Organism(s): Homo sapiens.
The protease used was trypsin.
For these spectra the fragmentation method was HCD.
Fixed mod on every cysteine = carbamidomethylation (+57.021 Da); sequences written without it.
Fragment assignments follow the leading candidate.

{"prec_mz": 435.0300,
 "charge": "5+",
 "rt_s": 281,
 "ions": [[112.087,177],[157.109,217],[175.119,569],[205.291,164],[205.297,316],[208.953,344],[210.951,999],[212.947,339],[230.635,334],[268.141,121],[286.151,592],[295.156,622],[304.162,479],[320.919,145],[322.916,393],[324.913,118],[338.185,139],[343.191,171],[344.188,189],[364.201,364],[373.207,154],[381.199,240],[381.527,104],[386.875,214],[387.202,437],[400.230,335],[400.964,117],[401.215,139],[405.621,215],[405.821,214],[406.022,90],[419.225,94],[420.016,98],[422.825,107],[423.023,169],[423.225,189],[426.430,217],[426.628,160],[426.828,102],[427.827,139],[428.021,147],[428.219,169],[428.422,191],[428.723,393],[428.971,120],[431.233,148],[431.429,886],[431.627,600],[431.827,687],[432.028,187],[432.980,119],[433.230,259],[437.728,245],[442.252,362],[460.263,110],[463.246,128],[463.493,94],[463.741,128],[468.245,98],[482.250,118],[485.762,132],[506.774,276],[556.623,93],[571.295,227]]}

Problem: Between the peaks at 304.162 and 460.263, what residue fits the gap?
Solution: The peaks are 156.101 apart, matching arginine (R) with residue mass 156.101.

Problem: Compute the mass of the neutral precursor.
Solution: By the relation M = (m/z − 1.00728) × 5, M is 2170.114 Da.

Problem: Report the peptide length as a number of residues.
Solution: 15 amino acid residues.

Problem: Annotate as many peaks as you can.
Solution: y1 175.119, y2 304.162, y3 460.263, y3^2 230.635, y4^2 295.156, y5^2 373.207, y6^2 437.728, y7^3 344.188, y8^3 387.202, y10^3 482.250, b2 286.151, b3 442.252, b4 571.295, b5^2 364.201, b6^2 428.723, b7^2 506.774, b7^3 338.185, b8^3 381.199, b9^3 433.230, y1-18 157.109, b2-18 268.141, p-18^5 431.429, p-17^5 431.627, imm R-17 112.087, p-17^5 13C 431.827, p-17^5 13C2 432.028

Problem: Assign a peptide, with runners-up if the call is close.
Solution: ERRQ(+0.98)RERERERERER
Estimated confidence: 0.85
Competing matches: ERRQRERERERERER selected as M+1 [0.10]
The extra dalton could be deamidation or an isotope peak.

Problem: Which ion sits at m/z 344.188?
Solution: The peak at m/z 344.188 is the ion y7^3, which here means the last 7 residues (RERERER), charge 3+.

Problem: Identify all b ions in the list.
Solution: b2, b3, b4, b5, b6, b7, b8 and b9.

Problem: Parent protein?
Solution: Zinc finger CCCH domain-containing protein 18 (ZC3H18, Q86VM9), residues 428 to 442.